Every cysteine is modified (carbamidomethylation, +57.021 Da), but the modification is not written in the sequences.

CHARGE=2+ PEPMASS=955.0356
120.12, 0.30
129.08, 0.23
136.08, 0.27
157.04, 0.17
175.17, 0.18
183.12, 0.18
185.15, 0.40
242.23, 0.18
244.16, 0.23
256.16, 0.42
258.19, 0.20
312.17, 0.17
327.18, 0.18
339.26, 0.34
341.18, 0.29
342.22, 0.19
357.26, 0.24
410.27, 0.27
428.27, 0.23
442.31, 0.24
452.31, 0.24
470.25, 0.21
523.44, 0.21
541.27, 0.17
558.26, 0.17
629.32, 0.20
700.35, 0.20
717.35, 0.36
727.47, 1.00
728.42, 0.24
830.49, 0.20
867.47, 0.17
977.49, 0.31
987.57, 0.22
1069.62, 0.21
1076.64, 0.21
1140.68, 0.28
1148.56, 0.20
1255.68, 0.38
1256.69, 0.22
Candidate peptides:
1. ALALTAIDALNDPQLLEK (confidence 90%)
PTMs: none
Molecular formula: C85H145N21O28
Precursor error: -0.1 ppm
Intensity explained: 50%
Bonds covered: 8 of 17
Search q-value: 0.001
From protein: Peptidase M20 domain-containing protein 2 (A0A913XKH7)
Protein positions: 373-390
Taxon: Exaiptasia diaphana
Neutral mass: 1908.057 Da
Assigned peaks: 727.47 -> y(6) | 1069.62 -> y(9) | 1140.68 -> y(10) | 1255.68 -> y(11) | 185.15 -> b(2) | 256.16 -> b(3) | 470.25 -> b(5) | 541.27 -> b(6) | 129.08 -> y(1)-H2O | 258.19 -> y(2)-H2O | 452.31 -> b(5)-H2O | 523.44 -> b(6)-H2O | 157.04 -> a(2) | 341.18 -> a(4) | 442.31 -> a(5) | 728.42 -> y(6)+i | 1256.69 -> y(11)+i

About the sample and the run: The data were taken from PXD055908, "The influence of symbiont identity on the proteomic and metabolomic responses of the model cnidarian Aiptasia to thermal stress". Origin (species): Exaiptasia diaphana. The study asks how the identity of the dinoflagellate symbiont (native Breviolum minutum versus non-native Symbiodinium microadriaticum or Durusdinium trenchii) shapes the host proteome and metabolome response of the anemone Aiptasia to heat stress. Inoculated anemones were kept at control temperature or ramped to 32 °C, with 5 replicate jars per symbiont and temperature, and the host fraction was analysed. Sample details: material: host tissue fraction (symbionts removed). The proteins had been digested by trypsin. The spectra come from Orbitrap Fusion Lumos, and fragmentation was by HCD. Fragment tolerance: 0.5 m/z.